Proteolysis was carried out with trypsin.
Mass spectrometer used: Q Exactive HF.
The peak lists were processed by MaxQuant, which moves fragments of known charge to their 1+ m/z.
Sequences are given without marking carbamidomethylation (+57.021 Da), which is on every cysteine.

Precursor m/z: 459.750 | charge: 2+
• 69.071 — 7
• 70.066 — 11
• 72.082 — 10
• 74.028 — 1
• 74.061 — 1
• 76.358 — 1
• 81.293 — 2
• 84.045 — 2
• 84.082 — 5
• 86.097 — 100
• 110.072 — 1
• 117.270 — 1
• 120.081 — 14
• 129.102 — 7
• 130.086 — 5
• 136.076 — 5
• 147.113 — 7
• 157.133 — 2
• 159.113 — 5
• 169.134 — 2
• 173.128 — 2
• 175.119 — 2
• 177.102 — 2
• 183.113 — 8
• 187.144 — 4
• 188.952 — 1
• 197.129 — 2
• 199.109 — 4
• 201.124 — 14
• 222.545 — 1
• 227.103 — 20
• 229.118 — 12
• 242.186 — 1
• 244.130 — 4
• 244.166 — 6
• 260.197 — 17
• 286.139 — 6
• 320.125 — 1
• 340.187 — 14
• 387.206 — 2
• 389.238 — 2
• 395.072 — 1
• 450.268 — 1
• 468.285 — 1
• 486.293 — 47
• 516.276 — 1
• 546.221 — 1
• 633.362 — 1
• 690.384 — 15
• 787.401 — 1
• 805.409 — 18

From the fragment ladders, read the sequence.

Taking the precursor at m/z 459.750 with its charge of 2+, we get a neutral mass of 917.485 Da.

Reading the y ions from the C-terminus, with water plus a proton (19.018) as the start:
y1 147.113: +128.095 = K
y2 260.197: +113.084 = L/I
y3 389.238: +129.041 = E
y4 486.293: +97.055 = P
y5 633.362: +147.069 = F
y6 690.384: +57.022 = G
y7 805.409: +115.025 = D
Final y -> MH+: 113.08 = L/I

The b ladder begins at 1.007 (a proton) and is read from the N-terminus:
b2 229.118: +228.111 = a gap that may be D + L/I, or E + V, or M + P (this step gives no order)
b3 286.139: +57.021 = G

The peptide IDGFPELK is the match, with a theoretical mass of 917.486 Da. The masses do not tell L from I, so that choice is not read from the ladders.

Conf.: 99%
Peaks accounted for: imm L/I (86.097) | y4 (486.293) | int(PE) (227.103) | y7 (805.409) | y2 (260.197) | y6 (690.384) | int(PEL) (340.187) | imm F (120.081) | a2 (201.124) | b2 (229.118) | imm P (70.066) | y1-H2O (129.102) | y1 (147.113) | b3 (286.139) | imm K-NH3 (84.082) | y1-NH3 (130.086) | int(PE-CO) (199.109) | imm E-H2O (84.045) | y3 (389.238) | y7-H2O (787.401) | y2-H2O (242.186) | y4-H2O (468.285) | y5 (633.362) | int(DGF) (320.125)